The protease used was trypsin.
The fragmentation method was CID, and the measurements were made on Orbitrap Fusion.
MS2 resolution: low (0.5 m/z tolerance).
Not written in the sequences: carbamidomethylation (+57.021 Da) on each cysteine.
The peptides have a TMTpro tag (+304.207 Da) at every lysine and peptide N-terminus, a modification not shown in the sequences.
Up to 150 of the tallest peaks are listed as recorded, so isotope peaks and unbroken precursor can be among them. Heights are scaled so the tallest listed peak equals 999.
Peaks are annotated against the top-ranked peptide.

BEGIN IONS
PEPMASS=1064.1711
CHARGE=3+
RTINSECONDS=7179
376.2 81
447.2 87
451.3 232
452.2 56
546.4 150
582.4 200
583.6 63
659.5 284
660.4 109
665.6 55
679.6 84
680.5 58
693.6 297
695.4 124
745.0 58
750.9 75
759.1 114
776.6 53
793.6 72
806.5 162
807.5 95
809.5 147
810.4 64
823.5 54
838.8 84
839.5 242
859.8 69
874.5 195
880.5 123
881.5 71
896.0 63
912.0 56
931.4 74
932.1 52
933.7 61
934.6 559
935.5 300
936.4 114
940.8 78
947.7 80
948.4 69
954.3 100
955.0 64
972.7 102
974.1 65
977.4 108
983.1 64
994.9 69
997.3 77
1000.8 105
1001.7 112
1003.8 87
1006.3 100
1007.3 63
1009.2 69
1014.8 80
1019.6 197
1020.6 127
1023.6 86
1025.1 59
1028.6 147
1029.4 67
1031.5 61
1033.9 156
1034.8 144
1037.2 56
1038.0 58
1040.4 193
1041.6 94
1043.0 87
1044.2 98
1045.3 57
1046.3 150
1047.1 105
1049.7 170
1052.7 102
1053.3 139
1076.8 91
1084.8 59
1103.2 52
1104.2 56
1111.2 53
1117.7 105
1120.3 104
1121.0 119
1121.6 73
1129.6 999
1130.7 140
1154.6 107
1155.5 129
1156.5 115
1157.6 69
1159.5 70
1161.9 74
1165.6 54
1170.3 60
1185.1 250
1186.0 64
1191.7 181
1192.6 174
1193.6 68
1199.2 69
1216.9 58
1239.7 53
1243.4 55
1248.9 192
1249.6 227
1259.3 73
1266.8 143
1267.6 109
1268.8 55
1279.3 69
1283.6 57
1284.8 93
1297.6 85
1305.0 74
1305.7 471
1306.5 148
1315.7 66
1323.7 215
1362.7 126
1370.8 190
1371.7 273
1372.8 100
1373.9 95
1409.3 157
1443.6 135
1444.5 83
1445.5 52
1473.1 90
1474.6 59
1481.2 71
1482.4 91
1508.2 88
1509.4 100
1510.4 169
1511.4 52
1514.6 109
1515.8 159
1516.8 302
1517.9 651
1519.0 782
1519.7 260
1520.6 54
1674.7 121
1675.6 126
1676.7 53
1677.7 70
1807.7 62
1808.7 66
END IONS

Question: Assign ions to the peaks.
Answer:
  376.2 b1
  451.3 y1
  452.2 y1 iso1
  546.4 b3
  582.4 y2
  659.5 b4
  660.4 b4 iso1
  693.6 b10 2+
  695.4 y3
  759.1 b11 2+
  806.5 b5
  807.5 b5 iso1
  809.5 y4
  810.4 y4 iso1
  874.5 b13 2+
  880.5 y5
  881.5 y5 iso1
  934.6 b6
  935.5 b6 iso1
  1154.6 y7
  1191.7 b8 or b18 2+
  1248.9 b19 2+ or b9
  1266.8 y18 2+
  1283.6 y8
  1305.0 b20 2+
  1370.8 b21 2+
  1443.6 y9
  1444.5 y9 iso1
  1514.6 y10
  1516.8 b11
  1674.7 y11
  1675.6 y11 iso1

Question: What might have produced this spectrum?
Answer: AAVLFQPCGHMCACENCANLMK [0.99]

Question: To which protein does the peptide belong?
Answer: E3 ubiquitin-protein ligase MIB1 (MIB1, Q86YT6), residues 874 to 895.